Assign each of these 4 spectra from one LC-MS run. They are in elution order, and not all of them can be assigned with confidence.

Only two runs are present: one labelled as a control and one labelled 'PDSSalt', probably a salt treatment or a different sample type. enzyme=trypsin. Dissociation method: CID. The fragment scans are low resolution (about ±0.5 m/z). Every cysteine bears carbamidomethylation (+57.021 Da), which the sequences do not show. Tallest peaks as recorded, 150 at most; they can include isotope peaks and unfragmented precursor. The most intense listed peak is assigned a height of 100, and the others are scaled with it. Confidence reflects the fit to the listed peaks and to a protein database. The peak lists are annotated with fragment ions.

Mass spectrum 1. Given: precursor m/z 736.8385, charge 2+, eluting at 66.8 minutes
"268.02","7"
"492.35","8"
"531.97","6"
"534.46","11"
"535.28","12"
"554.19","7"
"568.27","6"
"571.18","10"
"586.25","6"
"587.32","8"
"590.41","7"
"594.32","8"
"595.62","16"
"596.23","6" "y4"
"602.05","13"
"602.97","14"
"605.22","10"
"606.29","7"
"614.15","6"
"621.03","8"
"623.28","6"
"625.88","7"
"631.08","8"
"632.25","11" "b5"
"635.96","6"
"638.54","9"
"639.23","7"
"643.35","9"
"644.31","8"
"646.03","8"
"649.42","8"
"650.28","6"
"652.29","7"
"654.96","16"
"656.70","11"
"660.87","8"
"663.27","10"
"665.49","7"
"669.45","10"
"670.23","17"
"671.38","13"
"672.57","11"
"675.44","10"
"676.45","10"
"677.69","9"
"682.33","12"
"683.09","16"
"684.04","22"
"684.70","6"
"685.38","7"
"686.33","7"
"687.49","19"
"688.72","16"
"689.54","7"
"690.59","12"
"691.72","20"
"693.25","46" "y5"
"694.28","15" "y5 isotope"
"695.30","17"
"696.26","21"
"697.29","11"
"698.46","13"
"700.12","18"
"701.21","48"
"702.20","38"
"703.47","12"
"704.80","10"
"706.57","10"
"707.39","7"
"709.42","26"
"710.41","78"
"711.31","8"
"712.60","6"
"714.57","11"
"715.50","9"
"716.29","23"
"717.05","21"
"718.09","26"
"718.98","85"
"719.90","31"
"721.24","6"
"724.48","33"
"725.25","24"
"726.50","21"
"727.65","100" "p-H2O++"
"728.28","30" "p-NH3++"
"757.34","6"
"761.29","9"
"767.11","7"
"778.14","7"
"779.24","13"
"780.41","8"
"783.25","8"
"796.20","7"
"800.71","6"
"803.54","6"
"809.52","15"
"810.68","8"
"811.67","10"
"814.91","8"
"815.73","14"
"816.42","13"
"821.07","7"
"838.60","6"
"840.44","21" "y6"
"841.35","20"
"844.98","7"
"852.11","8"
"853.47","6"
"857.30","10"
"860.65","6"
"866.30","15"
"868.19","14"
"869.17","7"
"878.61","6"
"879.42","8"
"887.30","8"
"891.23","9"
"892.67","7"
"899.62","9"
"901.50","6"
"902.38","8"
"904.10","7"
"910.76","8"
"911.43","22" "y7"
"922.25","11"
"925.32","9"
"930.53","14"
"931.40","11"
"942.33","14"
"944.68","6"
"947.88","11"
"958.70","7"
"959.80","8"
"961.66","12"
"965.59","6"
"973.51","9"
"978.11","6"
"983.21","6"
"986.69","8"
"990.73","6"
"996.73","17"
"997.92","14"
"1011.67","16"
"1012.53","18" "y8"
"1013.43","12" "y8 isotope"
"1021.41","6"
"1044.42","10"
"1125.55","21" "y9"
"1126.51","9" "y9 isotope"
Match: WCLTAFPEEYR picked at isotope +1
ID confidence: probable

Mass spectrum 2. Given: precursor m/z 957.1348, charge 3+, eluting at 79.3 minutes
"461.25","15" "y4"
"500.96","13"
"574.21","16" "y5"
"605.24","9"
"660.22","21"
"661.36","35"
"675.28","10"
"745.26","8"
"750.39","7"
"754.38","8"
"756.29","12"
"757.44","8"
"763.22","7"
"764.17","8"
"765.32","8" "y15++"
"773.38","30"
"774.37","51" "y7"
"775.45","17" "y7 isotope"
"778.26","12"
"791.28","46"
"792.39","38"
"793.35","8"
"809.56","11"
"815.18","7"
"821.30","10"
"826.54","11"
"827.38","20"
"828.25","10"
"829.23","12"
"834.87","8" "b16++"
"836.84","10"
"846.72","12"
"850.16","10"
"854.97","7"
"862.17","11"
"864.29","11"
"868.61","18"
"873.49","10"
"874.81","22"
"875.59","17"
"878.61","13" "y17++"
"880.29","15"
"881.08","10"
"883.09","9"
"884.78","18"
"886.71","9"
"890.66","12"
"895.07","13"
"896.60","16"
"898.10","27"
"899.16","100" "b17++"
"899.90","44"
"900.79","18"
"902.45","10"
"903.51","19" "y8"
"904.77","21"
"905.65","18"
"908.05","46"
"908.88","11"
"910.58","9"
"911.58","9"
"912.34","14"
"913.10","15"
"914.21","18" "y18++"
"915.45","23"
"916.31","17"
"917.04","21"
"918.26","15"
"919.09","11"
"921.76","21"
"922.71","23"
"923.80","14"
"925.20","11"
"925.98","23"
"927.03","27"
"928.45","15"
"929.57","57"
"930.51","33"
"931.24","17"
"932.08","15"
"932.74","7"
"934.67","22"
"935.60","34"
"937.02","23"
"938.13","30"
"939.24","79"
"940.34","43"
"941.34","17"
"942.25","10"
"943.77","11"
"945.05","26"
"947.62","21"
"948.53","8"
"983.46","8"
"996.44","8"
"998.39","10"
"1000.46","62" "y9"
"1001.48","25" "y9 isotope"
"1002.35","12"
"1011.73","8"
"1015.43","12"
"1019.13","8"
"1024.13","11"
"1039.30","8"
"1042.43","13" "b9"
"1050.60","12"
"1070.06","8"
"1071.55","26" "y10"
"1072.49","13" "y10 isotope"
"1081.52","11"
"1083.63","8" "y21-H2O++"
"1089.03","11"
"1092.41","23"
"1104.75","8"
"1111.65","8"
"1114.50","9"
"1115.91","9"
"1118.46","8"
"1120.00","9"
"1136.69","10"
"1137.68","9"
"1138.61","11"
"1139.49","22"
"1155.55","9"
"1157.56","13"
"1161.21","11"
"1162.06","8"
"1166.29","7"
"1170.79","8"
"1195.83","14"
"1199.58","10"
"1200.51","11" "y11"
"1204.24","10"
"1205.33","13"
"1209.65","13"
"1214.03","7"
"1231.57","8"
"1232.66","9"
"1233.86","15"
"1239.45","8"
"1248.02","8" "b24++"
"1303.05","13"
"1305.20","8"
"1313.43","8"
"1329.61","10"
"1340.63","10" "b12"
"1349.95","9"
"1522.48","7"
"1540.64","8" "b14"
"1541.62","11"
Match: GTFEYSEDLANLTVGAEAPETVISAQR picked at isotope +1
ID confidence: probable

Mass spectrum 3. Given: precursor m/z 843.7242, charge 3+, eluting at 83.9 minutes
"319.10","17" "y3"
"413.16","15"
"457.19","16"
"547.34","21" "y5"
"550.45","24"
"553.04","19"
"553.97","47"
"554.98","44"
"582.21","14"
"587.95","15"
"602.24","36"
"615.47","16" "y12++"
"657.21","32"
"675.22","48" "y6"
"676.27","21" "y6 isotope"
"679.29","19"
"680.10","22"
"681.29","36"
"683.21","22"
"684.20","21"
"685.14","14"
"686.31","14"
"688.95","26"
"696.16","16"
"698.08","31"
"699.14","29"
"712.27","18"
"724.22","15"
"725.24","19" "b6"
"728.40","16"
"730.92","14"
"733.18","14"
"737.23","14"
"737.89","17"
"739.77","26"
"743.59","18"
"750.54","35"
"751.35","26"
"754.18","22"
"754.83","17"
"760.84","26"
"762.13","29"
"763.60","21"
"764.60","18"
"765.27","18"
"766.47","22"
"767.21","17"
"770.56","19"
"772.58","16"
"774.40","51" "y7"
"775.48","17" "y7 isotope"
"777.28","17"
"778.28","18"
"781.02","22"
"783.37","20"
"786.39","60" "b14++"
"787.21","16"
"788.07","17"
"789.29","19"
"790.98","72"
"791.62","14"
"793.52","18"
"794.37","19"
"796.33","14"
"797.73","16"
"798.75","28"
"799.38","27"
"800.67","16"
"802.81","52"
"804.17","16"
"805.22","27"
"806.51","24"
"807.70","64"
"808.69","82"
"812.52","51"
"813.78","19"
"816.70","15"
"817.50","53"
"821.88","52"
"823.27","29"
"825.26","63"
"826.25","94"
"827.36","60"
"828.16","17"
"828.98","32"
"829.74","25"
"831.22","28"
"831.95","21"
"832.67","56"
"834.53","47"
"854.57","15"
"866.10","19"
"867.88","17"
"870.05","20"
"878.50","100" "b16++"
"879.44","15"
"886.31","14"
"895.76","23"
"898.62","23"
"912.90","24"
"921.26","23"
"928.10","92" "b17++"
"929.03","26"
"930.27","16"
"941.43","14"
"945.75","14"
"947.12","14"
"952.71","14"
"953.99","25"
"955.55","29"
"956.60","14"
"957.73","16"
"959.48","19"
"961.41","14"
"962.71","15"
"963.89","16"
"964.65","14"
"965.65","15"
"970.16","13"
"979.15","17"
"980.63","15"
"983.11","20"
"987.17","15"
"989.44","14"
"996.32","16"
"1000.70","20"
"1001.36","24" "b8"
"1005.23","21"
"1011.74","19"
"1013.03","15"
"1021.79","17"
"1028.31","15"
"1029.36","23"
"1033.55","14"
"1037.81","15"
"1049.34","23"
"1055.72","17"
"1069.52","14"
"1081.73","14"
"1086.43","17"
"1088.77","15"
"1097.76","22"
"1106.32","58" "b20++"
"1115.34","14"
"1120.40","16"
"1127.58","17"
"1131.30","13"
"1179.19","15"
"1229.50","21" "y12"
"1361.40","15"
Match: CFGFVNFESPDEAALAVQDLN(deam)GK
ID confidence: likely

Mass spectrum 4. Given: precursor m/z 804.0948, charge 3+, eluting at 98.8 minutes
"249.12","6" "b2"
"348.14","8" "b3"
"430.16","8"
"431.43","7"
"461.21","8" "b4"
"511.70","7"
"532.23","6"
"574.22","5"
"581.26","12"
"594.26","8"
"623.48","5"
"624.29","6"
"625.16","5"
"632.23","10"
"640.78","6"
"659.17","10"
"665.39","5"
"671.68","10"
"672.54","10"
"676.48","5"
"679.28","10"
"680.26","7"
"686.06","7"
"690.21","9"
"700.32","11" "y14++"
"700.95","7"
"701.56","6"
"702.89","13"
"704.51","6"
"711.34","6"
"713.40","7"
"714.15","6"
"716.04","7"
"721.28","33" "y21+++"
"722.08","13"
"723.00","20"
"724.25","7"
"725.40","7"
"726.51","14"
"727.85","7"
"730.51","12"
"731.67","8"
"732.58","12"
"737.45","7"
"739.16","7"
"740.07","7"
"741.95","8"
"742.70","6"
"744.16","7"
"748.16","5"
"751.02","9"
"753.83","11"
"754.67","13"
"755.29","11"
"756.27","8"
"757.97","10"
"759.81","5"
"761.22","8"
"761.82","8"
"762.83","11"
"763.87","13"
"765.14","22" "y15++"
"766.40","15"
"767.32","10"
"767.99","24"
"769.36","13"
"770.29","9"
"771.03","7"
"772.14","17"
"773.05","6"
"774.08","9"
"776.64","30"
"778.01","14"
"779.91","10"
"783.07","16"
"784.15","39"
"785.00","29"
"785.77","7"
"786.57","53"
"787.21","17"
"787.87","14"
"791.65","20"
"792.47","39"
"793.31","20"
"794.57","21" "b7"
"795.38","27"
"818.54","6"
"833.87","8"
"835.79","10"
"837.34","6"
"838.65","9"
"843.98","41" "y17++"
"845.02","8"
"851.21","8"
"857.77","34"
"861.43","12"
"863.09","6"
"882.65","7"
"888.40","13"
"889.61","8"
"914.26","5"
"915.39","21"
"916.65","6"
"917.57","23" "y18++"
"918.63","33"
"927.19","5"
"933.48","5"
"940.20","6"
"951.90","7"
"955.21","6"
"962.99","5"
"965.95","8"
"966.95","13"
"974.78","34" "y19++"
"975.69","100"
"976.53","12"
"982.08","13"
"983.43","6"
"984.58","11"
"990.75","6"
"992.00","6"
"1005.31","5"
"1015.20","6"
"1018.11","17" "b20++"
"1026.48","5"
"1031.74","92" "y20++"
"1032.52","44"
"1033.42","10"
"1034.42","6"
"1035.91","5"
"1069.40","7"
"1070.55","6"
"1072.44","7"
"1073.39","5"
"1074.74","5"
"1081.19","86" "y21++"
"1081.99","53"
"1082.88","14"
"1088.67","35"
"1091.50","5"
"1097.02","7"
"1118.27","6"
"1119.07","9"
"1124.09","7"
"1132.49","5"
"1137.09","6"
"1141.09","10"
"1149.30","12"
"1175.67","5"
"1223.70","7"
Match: TFVLDFASEGLAAGVEALKDSIR picked at isotope +1
ID confidence: confident